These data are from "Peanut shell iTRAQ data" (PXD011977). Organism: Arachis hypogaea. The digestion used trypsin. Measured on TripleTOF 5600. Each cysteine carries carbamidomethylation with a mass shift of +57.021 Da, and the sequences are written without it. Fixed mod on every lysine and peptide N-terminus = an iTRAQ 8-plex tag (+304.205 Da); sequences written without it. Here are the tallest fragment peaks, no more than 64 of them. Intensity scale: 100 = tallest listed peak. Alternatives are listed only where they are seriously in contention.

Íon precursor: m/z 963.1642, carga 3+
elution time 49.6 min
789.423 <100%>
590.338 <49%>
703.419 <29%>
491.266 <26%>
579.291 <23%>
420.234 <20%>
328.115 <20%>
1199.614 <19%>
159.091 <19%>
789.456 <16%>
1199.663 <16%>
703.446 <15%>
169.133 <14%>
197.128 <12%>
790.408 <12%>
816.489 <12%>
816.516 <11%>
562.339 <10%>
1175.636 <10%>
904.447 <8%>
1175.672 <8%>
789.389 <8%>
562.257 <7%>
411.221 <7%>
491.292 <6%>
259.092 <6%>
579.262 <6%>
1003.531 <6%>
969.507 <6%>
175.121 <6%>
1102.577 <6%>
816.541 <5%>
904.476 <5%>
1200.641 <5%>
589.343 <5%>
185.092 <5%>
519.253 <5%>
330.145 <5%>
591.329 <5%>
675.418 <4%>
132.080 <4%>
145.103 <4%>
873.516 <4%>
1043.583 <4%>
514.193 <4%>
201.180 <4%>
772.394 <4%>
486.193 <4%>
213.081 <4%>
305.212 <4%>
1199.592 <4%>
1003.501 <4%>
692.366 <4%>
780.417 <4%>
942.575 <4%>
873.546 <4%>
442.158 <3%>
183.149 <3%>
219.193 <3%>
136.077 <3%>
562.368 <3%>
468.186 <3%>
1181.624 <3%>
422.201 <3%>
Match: DAVILGSTNPDDWPVVDPLPSYGR
Probability: 99%
PTMs: only the fixed ones; Elemental formula: C123[13C]7H199N32[15N]O41; Calculated monoisotopic mass: 2886.4706 Da; Mass error: +0.0 ppm; Intensity explained: 63%; Observed mass: 2886.471 Da; Order not fixed by the main ion series: A2-V3, S7-N9, P10-W13, P20-G23
Peak identities:
136.077  immonium Y
159.091  immonium W
169.133  int(PV-CO)
175.121  y(1)
185.092  int(PS)
197.128  int(PV)
305.212  intact tag
328.115  int(PDD)
411.221  int(PVVD)
420.234  b(1)
442.158  int(NPDD)
514.193  int(PDDW)
562.257  y(5)-NH3
562.339  a(3)
579.291  y(5)
590.338  b(3)
591.329  y(11)-H2O++
692.366  y(6)
703.419  b(4)
772.394  y(7)-NH3
789.423  y(7)
816.516  b(5)
873.546  b(6)
904.447  y(8)
1003.531  y(9)
1102.577  y(10)
1175.672  b(9)
1181.624  y(11)-H2O
1199.663  y(11)